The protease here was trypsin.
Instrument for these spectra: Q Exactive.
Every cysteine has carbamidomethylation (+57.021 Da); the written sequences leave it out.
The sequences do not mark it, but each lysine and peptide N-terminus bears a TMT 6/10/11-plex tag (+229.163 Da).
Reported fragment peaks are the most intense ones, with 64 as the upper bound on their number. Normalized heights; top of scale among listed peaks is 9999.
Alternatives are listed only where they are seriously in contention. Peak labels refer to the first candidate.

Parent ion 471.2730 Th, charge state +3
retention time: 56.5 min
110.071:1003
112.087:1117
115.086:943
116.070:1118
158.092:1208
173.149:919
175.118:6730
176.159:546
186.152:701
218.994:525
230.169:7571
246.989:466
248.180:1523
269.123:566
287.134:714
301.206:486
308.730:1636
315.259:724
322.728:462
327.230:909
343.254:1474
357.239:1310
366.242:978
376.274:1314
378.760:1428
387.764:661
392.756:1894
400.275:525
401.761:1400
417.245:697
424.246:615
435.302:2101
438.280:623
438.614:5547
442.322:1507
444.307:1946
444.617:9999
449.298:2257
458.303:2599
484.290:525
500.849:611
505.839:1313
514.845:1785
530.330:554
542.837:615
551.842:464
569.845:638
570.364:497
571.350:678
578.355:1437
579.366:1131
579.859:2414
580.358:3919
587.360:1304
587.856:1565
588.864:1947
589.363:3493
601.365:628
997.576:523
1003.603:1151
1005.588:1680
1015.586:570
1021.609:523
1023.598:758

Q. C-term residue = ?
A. R (arginine).

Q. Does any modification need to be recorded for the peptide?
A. Yes, report phosphorylation on S3.

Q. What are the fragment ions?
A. whole tag (230.17), y1 (175.12), parent-H3PO4^3+ (438.61), b5-H3PO4^2+ (449.30), b4-H3PO4^2+ (392.76), b6-H3PO4^2+ (505.84), b3-H3PO4^2+ (357.24), y1-NH3 (158.09), imm(R-NH3) (112.09), y2-NH3 (287.13), y3 (417.25), y5 (601.37), y4 (530.33), b7-H3PO4^2+ (570.36), b2^2+ (322.73)

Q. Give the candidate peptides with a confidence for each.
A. GKS(ph)ALLER
Est. probability: 99%

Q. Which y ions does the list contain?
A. y1, y3, y4 and y5.

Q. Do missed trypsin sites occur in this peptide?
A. Count: 1. Location: after K2.

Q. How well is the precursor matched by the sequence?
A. Calculated m/z 471.2740 implies an error of -2.1 ppm.